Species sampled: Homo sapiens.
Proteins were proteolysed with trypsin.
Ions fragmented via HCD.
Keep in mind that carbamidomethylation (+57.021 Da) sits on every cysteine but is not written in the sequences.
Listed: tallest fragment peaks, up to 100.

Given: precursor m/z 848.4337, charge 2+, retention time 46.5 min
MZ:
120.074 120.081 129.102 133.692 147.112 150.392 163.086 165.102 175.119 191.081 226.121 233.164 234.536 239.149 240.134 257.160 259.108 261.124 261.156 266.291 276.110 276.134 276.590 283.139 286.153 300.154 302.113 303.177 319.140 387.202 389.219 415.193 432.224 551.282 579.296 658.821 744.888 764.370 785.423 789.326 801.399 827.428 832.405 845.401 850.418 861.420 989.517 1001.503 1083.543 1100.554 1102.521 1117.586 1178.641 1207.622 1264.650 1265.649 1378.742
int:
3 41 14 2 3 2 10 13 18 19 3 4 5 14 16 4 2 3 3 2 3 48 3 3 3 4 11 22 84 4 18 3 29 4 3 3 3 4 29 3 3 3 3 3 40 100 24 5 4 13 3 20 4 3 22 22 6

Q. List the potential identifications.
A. (carb)-FQLFQKPANFEQR, secure, 99%

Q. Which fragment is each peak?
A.
175.12,y(1)
303.18,y(2)
764.37,y(6)
861.42,y(7)
989.52,y(8)
191.08,b(1)
319.14,b(2)
432.22,b(3)
579.30,b(4)
1117.59,b(9)
1264.65,b(10)
286.15,y(2)-NH3
744.89,y(12)-NH3 2+
302.11,b(2)-NH3
415.19,b(3)-NH3
1100.55,b(9)-NH3
163.09,a(1)
257.16,int(QK)
276.13,int(FQ)
283.14,int(PAN)
389.22,int(QLF)
120.08,imm F
1265.65,b(10) 13C

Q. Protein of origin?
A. Utrophin (UTRN, P46939), residues 1431 to 1443.

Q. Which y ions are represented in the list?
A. y1, y2, y6, y7 and y8.

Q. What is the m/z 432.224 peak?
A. Assignment for m/z 432.224: b(3), i.e. the first 3 residues (FQL), charge 1+.